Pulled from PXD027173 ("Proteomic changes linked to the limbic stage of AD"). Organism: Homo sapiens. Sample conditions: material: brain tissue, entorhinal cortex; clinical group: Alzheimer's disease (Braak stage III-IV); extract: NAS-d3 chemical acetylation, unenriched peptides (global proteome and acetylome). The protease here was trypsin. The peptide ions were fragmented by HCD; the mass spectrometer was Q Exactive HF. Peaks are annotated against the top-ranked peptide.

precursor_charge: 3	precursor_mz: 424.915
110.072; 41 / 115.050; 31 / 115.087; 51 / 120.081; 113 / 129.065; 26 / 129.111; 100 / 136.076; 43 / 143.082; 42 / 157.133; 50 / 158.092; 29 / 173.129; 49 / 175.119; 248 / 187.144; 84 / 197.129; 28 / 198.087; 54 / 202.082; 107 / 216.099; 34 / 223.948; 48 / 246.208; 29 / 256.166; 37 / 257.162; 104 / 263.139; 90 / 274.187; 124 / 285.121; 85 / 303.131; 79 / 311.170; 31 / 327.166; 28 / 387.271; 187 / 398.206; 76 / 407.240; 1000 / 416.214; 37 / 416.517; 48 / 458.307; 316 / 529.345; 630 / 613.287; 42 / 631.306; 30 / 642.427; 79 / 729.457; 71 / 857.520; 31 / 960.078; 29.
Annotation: y1 (175.119) | y2 (274.187) | y3 (387.271) | y4 (458.307) | y5 (529.345) | y6 (642.427) | y7 (729.457) | y8 (857.520) | b2 (202.082) | b3 (303.131) | b4 (416.214) | b6 (631.306) | y1-NH3 (158.092) | y2-NH3 (257.162) | b3-H2O (285.121) | b4-H2O (398.206) | b6-H2O (613.287) | int(AA-CO) (115.087) | int(AA) (143.082) | int(NT-H2O) (198.087) | int(NT) (216.099) | int(LAA) (256.166)
Call: SNTIQSLAAIVR
Conf.: very strong
Competing matches: none found
Calculated monoisotopic mass: 1271.7197 Da | Intensity explained: 57% | Cleavages seen: 10 of 11 | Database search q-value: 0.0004 | Protein: Guanine nucleotide-binding protein G(o) subunit alpha (GNAO1, P09471) | Position in protein: 75-86 | Organism: Homo sapiens | Termini: one end was not made by the enzyme | Order taken from the database: S1-N2